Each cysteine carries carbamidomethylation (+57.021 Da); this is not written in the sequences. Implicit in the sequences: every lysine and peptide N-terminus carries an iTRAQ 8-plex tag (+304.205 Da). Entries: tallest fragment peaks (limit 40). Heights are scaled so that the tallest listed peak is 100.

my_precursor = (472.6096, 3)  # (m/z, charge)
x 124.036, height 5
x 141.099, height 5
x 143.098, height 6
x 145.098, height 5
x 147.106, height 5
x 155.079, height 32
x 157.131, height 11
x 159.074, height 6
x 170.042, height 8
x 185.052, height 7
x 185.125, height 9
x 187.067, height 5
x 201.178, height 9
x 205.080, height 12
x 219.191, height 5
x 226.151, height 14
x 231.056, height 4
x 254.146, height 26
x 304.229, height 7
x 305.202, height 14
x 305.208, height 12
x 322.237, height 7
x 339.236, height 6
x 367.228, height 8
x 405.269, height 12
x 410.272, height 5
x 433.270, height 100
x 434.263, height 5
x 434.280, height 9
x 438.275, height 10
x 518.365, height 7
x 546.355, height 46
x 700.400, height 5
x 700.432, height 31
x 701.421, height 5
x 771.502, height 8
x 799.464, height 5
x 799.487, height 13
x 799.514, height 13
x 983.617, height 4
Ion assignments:
205.080	y2 +DA
433.270	b1 +Q
546.355	b2 +L
700.432	b4 +PG
799.487	b5 +V
983.617	b7 +LA
405.269	a1
518.365	a2
771.502	a5
Peptide candidates:
1. QLPGVLALDDA - confident, 99%
Molecular formula: C56[13C]7H106N15[15N]O20; Mass error: +6.7 ppm; Matched intensity: 46%; Backbone bonds with an ion: 6 of 10; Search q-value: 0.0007; Stretches of unproven order: P3-G4, L6-A7, L8-D9, D10-A11

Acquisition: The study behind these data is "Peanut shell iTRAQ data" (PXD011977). Taxonomy: Arachis hypogaea. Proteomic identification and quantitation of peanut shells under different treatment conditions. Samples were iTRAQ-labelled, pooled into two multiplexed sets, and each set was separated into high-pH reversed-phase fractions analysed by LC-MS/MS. Recorded for this sample: run type: fraction series; material: shell; extract: high-pH reversed-phase peptide fraction; itraq channels: mixed treatment conditions. Proteins were cut into peptides with trypsin. Mass spectrometer used: TripleTOF 5600.